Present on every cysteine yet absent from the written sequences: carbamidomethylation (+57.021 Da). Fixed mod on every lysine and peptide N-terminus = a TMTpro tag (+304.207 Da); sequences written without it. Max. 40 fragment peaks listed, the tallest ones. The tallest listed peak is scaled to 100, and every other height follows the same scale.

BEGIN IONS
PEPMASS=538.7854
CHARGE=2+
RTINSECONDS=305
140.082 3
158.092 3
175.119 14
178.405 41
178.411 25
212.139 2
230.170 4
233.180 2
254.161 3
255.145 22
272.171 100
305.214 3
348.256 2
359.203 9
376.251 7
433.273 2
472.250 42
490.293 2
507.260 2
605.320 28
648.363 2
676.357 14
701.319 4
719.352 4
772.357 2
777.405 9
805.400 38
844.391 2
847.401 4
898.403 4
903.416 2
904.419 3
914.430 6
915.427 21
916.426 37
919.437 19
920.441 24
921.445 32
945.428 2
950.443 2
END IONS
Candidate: AGGDAEPR
Confidence in the match: secure, 99%
PTMs: only the fixed ones
Formula: C38[13C]7H74N12[15N]2O16
Monoisotopic mass: 1075.5583 Da
Precursor error: -1.9 ppm
Intensity explained: 54%
Cleavages seen: 7 of 7
Protein match: Serine/threonine-protein phosphatase PGAM5, mitochondrial (PGAM5, Q96HS1)
Residues: 33-40
Fragment matches: 175.119 is y1 | 272.171 is y2 | 472.250 is y4 | 701.319 is y7 | 376.251 is b1 | 433.273 is b2 | 490.293 is b3 | 605.320 is b4 | 676.357 is b5 | 805.400 is b6 | 158.092 is y1-NH3 | 254.161 is y2-H2O | 255.145 is y2-NH3 | 348.256 is a1 | 648.363 is a5 | 777.405 is a6 | 305.214 is cleaved tag

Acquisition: Sample organism: Homo sapiens. Digestion of the proteins employed trypsin. These are HCD spectra acquired on Orbitrap Fusion Lumos.